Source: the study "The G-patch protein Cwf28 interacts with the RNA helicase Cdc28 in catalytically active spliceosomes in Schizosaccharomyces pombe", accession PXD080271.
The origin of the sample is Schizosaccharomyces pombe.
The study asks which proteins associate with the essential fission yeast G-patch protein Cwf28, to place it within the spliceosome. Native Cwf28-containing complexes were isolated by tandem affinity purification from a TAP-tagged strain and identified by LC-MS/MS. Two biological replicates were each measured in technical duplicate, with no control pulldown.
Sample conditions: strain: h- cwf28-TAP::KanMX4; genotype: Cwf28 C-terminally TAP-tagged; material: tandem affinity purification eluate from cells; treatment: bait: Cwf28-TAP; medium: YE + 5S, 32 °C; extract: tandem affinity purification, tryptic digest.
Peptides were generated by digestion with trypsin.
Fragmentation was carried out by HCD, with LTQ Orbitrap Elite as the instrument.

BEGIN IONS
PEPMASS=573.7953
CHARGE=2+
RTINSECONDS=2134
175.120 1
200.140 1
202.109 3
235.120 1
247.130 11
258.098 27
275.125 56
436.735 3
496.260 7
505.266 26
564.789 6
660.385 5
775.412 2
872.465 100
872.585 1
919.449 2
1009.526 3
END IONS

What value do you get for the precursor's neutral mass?
Result 1145.576 Da; calc: (m/z − 1.00728) × 2.

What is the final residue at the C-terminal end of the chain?
Arginine, written R.

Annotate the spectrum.
* 175.120 = y1 +R
* 660.385 = y5
* 775.412 = y6 +D
* 872.465 = y7 +P
* 436.735 = y7^2
* 1009.526 = y8 +H
* 505.266 = y8^2
* 275.125 = b2 +HH
* 496.260 = y8-H2O^2
* 247.130 = a2
* 564.789 = p-H2O^2
* 235.120 = HP internal

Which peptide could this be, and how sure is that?
HHPDLVLC(+57.02)R
Confidence: confident, 99%

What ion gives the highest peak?
Peak m/z 872.465 -> y7: the last 7 residues (PDLVLCR), charge 1+.